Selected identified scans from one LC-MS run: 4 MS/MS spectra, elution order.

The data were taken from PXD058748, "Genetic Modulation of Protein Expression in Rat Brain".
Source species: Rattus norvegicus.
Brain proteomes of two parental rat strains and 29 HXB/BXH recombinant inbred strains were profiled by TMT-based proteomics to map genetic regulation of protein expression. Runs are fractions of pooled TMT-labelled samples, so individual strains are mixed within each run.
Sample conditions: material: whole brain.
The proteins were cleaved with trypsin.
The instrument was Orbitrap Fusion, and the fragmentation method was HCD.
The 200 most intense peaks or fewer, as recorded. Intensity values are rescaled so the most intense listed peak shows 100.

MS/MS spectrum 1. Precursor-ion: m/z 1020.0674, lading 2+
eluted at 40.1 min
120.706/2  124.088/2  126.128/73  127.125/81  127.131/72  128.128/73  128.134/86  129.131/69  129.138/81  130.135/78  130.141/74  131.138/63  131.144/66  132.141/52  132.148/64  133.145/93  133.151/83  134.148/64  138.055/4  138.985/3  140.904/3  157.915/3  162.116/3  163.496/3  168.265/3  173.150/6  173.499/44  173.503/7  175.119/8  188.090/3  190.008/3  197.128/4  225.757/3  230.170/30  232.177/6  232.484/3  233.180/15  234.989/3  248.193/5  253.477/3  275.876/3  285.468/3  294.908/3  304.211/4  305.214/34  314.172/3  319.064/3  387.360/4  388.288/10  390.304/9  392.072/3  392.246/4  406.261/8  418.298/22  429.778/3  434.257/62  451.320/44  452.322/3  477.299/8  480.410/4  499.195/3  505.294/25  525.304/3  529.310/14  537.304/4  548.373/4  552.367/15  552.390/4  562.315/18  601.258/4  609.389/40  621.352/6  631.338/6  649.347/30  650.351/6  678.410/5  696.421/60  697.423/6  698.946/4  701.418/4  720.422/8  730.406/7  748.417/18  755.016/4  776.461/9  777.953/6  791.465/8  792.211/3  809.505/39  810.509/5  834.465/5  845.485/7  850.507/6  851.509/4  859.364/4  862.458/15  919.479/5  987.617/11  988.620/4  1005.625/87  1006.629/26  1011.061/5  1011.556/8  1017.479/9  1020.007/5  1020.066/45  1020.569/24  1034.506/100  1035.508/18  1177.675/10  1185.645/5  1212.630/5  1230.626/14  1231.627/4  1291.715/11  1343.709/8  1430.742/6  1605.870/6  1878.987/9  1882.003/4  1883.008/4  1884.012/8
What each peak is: 1034.506 = b8 | 133.145 = reporter | 1005.625 = y7 | 128.134 = reporter | 133.151 = reporter | 127.125 = reporter | 129.138 = reporter | 130.135 = reporter | 130.141 = reporter | 126.128 = reporter | 128.128 = reporter | 127.131 = reporter | 129.131 = reporter | 131.144 = reporter | 134.148 = reporter | 132.148 = reporter | 131.138 = reporter | 434.257 = b1 | 696.421 = y4 | 132.141 = reporter | 1020.066 = precursor²⁺ | 451.320 = y1 | 609.389 = y3 | 809.505 = y5 | 305.214 = whole tag | 649.347 = b4 | 1006.629 = y7 iso1 | 505.294 = b2 | 1020.569 = precursor²⁺ iso1 | 1035.508 = b8 iso1 | 562.315 = b3 | 748.417 = b5 | 862.458 = b6 | 552.367 = y2 | 1230.626 = b10 | 987.617 = y7-H2O | 1291.715 = y10 | 1177.675 = y9 | 1017.479 = b8-NH3 | 406.261 = a1 | 1343.709 = b11 | 1011.556 = precursor-NH3²⁺ | 720.422 = a5 | 477.299 = a2 | 730.406 = b5-H2O | 650.351 = b4 iso1 | 1430.742 = b12 | 631.338 = b4-H2O | 697.423 = y4 iso1 | 621.352 = a4 | 1605.870 = y14 | 678.410 = y4-H2O | 919.479 = b7 | 810.509 = y5 iso1 | 834.465 = a6 | 1011.061 = precursor-H2O²⁺ | 1231.627 = b10 iso1 | 988.620 = y7-H2O iso1 | 197.128 = PV internal | 452.322 = y1 iso1
Proposed peptides: {"[TMTpro]-EAGSVNGDPVLSGTK[TMTpro]": "confident, 99%"}
Calculated monoisotopic mass: 2038.1192 Da
Precursor mass error: +0.5 ppm
Cleavages seen: 13 of 14
Order taken from the database: P9-V10

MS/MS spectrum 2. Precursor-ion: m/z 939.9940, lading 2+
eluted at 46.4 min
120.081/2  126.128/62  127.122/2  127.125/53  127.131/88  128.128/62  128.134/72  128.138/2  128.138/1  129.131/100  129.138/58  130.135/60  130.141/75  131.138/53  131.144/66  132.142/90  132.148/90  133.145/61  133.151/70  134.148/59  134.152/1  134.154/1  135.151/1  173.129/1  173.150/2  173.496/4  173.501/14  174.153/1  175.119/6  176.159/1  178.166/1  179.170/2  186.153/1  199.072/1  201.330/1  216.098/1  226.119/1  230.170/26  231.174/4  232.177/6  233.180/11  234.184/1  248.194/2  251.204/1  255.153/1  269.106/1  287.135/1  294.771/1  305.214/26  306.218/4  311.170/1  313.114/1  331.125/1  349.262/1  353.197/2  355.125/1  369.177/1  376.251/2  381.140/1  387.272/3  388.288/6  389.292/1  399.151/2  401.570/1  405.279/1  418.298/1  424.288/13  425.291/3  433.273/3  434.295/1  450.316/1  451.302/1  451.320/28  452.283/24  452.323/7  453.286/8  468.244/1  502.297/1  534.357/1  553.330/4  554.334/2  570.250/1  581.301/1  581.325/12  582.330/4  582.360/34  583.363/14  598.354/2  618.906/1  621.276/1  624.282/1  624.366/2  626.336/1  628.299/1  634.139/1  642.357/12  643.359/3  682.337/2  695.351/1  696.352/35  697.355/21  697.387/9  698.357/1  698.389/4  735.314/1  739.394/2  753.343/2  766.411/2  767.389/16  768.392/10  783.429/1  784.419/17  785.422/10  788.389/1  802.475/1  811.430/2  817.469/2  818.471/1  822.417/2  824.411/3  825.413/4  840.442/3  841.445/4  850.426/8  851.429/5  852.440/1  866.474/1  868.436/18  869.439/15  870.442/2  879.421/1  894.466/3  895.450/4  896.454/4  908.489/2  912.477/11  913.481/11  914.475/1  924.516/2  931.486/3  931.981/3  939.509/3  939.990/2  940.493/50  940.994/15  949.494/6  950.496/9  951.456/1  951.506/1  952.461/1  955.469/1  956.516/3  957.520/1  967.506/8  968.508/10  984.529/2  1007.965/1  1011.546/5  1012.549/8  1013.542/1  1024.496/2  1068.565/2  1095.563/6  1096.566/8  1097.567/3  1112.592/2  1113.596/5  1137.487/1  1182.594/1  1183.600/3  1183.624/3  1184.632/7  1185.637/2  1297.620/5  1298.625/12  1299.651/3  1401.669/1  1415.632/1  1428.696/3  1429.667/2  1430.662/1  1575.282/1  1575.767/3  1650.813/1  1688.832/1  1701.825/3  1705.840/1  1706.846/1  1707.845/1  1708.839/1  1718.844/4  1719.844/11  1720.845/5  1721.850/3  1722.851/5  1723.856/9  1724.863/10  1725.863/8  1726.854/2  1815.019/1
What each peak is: 129.131 = reporter | 132.148 = reporter | 132.142 = reporter | 127.131 = reporter | 130.141 = reporter | 128.134 = reporter | 133.151 = reporter | 131.144 = reporter | 126.128 = reporter | 128.128 = reporter | 133.145 = reporter | 130.135 = reporter | 134.148 = reporter | 129.138 = reporter | 131.138 = reporter | 127.125 = reporter | 696.352 = b3 | 582.360 = y2 | 451.320 = y1 | 305.214 = whole tag | 452.283 = b1 | 697.355 = b3 iso1 | 868.436 = b5 | 784.419 = y4 | 767.389 = b4 | 869.439 = b5 iso1 | 583.363 = y2 iso1 | 424.288 = a1 | 581.325 = b2 | 912.477 = y5 | 913.481 = y5 iso1 | 768.392 = b4 iso1 | 785.422 = y4 iso1 | 697.387 = y3 | 967.506 = b6 | 850.426 = b5-H2O | 453.286 = b1 iso1 | 1096.566 = b7 iso1 | 452.323 = y1 iso1 | 1095.563 = b7 | 949.494 = b6-H2O | 851.429 = b5-H2O iso1 | 1011.546 = y6 | 1297.620 = b9 | 582.330 = b2 iso1 | 895.450 = y5-NH3 | 896.454 = y5-NH3 iso1 | 553.330 = a2 | 698.389 = y3 iso1 | 306.218 = whole tag iso1 | 931.981 = precursor-NH3²⁺ iso1 | 931.486 = precursor-NH3²⁺ | 425.291 = a1 iso1 | 840.442 = a5 | 1183.624 = y8 | 939.509 = a6 | 894.466 = y5-H2O | 1097.567 = b7 iso2 | 1112.592 = y7 | 120.081 = Imm-F | 870.442 = b5 iso2 | 554.334 = a2 iso1 | 739.394 = a4 | 127.122 = reporter | 766.411 = y4-H2O | 939.990 = precursor²⁺ | 128.138 = reporter | 331.125 = QSD internal | 313.114 = QSD-H2O internal | 698.357 = b3 iso2 | 216.098 = QS internal | 134.154 = reporter | 1182.594 = b8 | 128.138 = reporter | 434.295 = y1-NH3 | 135.151 = reporter | 134.152 = reporter
Proposed peptides: {"[TMTpro]-FEDATVQSDMK[TMTpro]": "confident, 99%"}
Calculated monoisotopic mass: 1877.9690 Da
Precursor mass error: +2.4 ppm
Cleavages seen: 10 of 10
Order taken from the database: none

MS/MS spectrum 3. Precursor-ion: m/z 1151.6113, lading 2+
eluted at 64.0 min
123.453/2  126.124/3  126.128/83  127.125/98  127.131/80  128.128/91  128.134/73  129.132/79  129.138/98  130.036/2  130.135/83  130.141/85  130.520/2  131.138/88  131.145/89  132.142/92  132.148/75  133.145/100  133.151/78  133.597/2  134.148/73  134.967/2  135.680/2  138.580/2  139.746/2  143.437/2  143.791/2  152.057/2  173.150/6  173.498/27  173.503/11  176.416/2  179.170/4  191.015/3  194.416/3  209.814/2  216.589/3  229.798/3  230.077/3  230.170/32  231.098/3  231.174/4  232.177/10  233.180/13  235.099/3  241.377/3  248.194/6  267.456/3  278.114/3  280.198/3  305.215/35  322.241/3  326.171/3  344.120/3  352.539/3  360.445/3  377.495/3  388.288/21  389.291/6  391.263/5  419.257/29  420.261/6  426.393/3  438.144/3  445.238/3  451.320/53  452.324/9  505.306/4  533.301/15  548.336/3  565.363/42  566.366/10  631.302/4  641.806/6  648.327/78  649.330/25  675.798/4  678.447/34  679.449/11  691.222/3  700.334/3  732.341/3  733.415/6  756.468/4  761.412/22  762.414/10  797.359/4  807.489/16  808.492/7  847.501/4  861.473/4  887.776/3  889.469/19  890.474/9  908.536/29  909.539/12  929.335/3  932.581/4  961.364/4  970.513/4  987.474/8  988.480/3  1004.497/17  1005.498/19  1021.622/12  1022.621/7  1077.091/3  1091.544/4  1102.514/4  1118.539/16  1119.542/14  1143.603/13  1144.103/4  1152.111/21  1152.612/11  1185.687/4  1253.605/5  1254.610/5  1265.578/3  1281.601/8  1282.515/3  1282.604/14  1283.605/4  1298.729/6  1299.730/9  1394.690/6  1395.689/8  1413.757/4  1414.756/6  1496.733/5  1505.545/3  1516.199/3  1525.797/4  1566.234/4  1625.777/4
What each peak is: 133.145 = reporter | 129.138 = reporter | 127.125 = reporter | 132.142 = reporter | 128.128 = reporter | 131.145 = reporter | 131.138 = reporter | 130.141 = reporter | 126.128 = reporter | 130.135 = reporter | 127.131 = reporter | 129.132 = reporter | 648.327 = b3 | 133.151 = reporter | 132.148 = reporter | 134.148 = reporter | 128.134 = reporter | 451.320 = y1 | 565.363 = y2 | 305.215 = whole tag | 678.447 = y3 | 419.257 = b1 | 908.536 = y5 | 649.330 = b3 iso1 | 761.412 = b4 | 1005.498 = b6 iso1 | 889.469 = b5 | 1004.497 = b6 | 807.489 = y4 | 1118.539 = b7 | 533.301 = b2 | 1119.542 = b7 iso1 | 909.539 = y5 iso1 | 1021.622 = y6 | 679.449 = y3 iso1 | 566.366 = y2 iso1 | 762.414 = b4 iso1 | 890.474 = b5 iso1 | 452.324 = y1 iso1 | 1299.730 = y8 iso1 | 1395.689 = b9 iso1 | 1281.601 = b8 | 987.474 = b6-NH3 | 808.492 = y4 iso1 | 1022.621 = y6 iso1 | 420.261 = b1 iso1 | 733.415 = a4 | 1394.690 = b9 | 1414.756 = y9 iso1 | 1298.729 = y8 | 1253.605 = a8 | 391.263 = a1 | 1254.610 = a8 iso1 | 861.473 = a5 | 1413.757 = y9 | 505.306 = a2 | 631.302 = b3-NH3 | 230.077 = ND internal | 278.114 = NY internal | 548.336 = y2-NH3 | 988.480 = b6-NH3 iso1 | 126.124 = reporter | 231.098 = TE internal
Proposed peptides: {"[TMTpro]-NNDLQDNYLTELNK[TMTpro]": "confident, 99%"}
Calculated monoisotopic mass: 2301.2098 Da
Precursor mass error: -0.8 ppm
Cleavages seen: 13 of 13
Order taken from the database: none

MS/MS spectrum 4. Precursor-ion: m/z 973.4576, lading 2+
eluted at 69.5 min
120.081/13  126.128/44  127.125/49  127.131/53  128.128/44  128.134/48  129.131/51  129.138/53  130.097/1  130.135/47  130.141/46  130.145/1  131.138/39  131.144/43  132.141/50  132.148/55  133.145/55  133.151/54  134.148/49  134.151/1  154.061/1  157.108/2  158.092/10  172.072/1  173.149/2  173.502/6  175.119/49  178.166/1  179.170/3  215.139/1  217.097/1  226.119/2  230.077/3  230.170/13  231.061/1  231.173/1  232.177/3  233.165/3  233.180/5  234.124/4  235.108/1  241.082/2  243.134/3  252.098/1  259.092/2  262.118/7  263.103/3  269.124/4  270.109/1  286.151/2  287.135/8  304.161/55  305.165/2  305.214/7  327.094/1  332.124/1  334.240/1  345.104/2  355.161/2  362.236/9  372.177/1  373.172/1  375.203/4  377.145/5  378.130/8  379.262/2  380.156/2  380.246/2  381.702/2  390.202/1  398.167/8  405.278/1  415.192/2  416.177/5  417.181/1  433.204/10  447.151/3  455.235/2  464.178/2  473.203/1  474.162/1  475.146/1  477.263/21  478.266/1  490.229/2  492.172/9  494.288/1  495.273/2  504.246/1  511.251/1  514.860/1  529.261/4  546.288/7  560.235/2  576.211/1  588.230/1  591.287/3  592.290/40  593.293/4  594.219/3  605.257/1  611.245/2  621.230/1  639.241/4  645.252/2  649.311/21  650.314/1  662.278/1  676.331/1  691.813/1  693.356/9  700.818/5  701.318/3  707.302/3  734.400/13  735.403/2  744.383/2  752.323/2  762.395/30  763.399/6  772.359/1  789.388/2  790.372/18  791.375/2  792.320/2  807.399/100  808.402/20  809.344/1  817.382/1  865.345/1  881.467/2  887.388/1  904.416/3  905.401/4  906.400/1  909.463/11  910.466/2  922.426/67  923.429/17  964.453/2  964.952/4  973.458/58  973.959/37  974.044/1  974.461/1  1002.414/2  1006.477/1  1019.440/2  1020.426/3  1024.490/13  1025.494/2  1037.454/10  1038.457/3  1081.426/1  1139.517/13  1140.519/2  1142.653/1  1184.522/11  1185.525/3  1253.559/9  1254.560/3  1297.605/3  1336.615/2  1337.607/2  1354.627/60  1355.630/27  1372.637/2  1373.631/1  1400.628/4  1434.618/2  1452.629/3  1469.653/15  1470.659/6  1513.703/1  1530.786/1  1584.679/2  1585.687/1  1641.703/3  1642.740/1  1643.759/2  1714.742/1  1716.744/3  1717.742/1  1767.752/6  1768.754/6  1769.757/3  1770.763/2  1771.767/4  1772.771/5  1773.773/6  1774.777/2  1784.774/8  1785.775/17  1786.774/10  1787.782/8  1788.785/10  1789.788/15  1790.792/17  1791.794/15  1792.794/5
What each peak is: 807.399 = y6 | 922.426 = y7 | 1354.627 = y11 | 973.458 = precursor²⁺ | 132.148 = reporter | 304.161 = y2 | 133.145 = reporter | 133.151 = reporter | 129.138 = reporter | 127.131 = reporter | 129.131 = reporter | 132.141 = reporter | 127.125 = reporter | 175.119 = y1 | 134.148 = reporter | 128.134 = reporter | 130.135 = reporter | 130.141 = reporter | 126.128 = reporter | 128.128 = reporter | 131.144 = reporter | 592.290 = b3 | 131.138 = reporter | 973.959 = precursor²⁺ iso1 | 762.395 = b5 | 1355.630 = y11 iso1 | 477.263 = b2 | 649.311 = b4 | 808.402 = y6 iso1 | 790.372 = y6-NH3 | 923.429 = y7 iso1 | 1469.653 = y12 | 734.400 = a5 | 1024.490 = b7 | 1139.517 = b8 | 120.081 = Imm-F | 1184.522 = y9 | 909.463 = b6 | 158.092 = y1-NH3 | 1037.454 = y8 | 433.204 = y3 | 492.172 = FDDN internal | 1253.559 = b9 | 362.236 = b1 | 693.356 = y5 | 378.130 = FDD internal | 287.135 = y2-NH3 | 305.214 = whole tag | 546.288 = y4 | 262.118 = NF internal | 1470.659 = y12 iso1 | 763.399 = b5 iso1 | 377.145 = DNF internal | 416.177 = y3-NH3 | 964.952 = precursor-NH3²⁺ | 593.293 = b3 iso1 | 1400.628 = b10 | 234.124 = NF-CO internal | 529.261 = y4-NH3 | 905.401 = y7-NH3 | 375.203 = NFI internal | 230.077 = DN internal | 1020.426 = y8-NH3 | 263.103 = FD internal | 243.134 = IE internal | 904.416 = y7-H2O | 1297.605 = y10 | 1185.525 = y9 iso1 | 1452.629 = y12-NH3 | 1254.560 = b9 iso1 | 1038.457 = y8 iso1 | 964.453 = precursor-H2O²⁺ | 345.104 = DDN internal | 241.082 = EE-H2O internal | 286.151 = y2-H2O | 1140.519 = b8 iso1 | 305.165 = y2 iso1 | 744.383 = b5-H2O | 1019.440 = y8-H2O | 490.229 = DNFI internal | 1337.607 = y11-NH3 | 791.375 = y6-NH3 iso1 | 881.467 = a6 | 789.388 = y6-H2O | 1025.494 = b7 iso1 | 1584.679 = y13 | 735.403 = a5 iso1 | 157.108 = y1-H2O | 259.092 = EE internal | 1372.637 = a10 | 1336.615 = y11-H2O | 910.466 = b6 iso1 | 415.192 = y3-H2O | 906.400 = y7-NH3 iso1 | 372.177 = IEE internal | 231.061 = DD internal | 134.151 = reporter | 650.314 = b4 iso1 | 390.202 = FIE internal | 1373.631 = a10 iso1 | 504.246 = NFIE internal | 334.240 = a1 | 1585.687 = y13 iso1 | 215.139 = IE-CO internal | 1513.703 = b11 | 478.266 = b2 iso1 | 1006.477 = b7-H2O | 130.145 = reporter | 974.461 = precursor²⁺ iso2 | 417.181 = y3-NH3 iso1 | 235.108 = FD-CO internal | 676.331 = y5-NH3
Proposed peptides: {"[TMTpro]-GDDGIFDDNFIEER": "confident, 99%"}
Calculated monoisotopic mass: 1944.9026 Da
Precursor mass error: -1.0 ppm
Cleavages seen: 13 of 13
Order taken from the database: none